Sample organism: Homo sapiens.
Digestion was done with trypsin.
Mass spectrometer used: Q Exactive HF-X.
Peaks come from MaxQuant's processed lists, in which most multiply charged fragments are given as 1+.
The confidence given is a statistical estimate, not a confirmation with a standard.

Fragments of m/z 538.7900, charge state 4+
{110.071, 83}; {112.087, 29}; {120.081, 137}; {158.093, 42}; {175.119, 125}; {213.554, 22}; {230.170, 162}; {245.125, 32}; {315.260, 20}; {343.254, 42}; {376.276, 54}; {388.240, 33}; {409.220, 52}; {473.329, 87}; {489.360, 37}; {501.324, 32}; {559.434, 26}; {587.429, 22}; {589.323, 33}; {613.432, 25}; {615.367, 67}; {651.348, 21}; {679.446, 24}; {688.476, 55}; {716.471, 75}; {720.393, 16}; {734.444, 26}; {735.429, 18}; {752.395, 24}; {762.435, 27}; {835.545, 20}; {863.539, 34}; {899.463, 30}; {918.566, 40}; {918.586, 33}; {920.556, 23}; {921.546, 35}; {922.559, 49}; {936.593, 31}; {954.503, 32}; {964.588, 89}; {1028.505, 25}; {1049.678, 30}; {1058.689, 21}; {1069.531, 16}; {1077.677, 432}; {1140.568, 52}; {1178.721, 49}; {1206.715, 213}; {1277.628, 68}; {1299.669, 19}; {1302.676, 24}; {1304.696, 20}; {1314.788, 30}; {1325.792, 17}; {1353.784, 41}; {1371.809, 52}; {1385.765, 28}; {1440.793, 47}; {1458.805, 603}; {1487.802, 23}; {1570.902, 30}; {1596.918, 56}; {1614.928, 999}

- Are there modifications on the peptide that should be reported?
  Yes - a TMT 6/10/11-plex tag on the N-terminus, carbamidomethylation on C10 and a TMT 6/10/11-plex tag on K12.

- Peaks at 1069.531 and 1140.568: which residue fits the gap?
  A residue mass of 71.037, that of alanine (A), matches the observed gap of 71.037.

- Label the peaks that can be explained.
  immonium H 110.07, immonium R-NH3 112.09, immonium F 120.08, y1-NH3 158.09, y1 175.12, tag ion 230.17, b2 388.24, a3 473.33, b3 501.32, b4 615.37, y3 679.45, a5 734.44, b5 762.44, y5 954.50, y6 1069.53, y7 1140.57, y8 1277.63

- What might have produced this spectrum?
  [TMT6plex]-GTINFLHADC[Carbamidomethyl]DK[TMT6plex]FR (almost certain, 99%)

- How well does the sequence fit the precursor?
  Theoretical m/z = 538.7898, thus error = +0.4 ppm.

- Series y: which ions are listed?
  y1, y3, y5, y6, y7 and y8.

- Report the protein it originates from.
  Endoplasmic reticulum resident protein 44 (ERP44, Q9BS26), residues 292 to 305.